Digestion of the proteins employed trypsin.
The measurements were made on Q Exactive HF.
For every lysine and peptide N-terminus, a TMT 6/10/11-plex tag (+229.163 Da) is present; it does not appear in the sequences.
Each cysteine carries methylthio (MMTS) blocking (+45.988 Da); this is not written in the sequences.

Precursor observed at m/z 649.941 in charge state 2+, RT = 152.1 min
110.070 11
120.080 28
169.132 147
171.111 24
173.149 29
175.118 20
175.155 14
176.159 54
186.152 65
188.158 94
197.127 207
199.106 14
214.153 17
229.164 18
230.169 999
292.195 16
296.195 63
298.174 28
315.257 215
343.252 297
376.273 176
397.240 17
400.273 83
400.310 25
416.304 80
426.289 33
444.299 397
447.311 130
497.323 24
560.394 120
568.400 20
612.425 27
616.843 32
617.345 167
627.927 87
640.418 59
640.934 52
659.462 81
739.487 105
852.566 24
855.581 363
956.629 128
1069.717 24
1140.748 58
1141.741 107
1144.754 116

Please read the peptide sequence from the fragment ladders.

The 2+ precursor at m/z 649.941 corresponds to a neutral mass of 1297.867 Da.

y-ion ladder, read starting at the C-terminus, from H2O plus a proton (19.018):
y1 376.273: +357.255 = K(+229.16)
y2 447.311: +71.038 = A
y3 560.394: +113.083 = L/I
y4 659.462: +99.068 = V
y6 855.581: +196.119 = possibly P + V
y7 956.629: +101.048 = T
From the end of the y ladder to the whole peptide (MH+): 342.25 = L/I with the terminal +229.16

Beginning at a proton (1.007), read the b ions from the N-terminus:
b1 343.252: +342.245 = L/I with the terminal +229.16
b2 444.299: +101.047 = T
b4 640.418: +196.119 = possibly P + V
b5 739.487: +99.069 = V
b6 852.566: +113.079 = L/I
Last b ion to MH+ minus water: 428.30 = possibly A + K(+229.16)

These singly charged ions give only part of the sequence: LT[gap 196.119]VLAK. L is written for L/I.

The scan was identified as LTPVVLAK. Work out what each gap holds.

196.119: PV, 196.121 by calculation
The peptide's calculated mass is 1297.874 Da.

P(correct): 99%
Peak assignments: int. PV-CO (169.132); int. TP-CO (171.111); int. PV (197.127); int. TP (199.106); intact tag (230.169); int. PVV (296.195); int. TPV (298.174); a1 (315.257); b1 (343.252); y1 (376.273); int. TPVV (397.240); a2 (416.304); b2-H2O (426.289); b2 (444.299); y2 (447.311); y3 (560.394); a4 (612.425); b4 (640.418); precursor-H2O^2+ (640.934); y4 (659.462); b5 (739.487); b6 (852.566); y6 (855.581); y7 (956.629)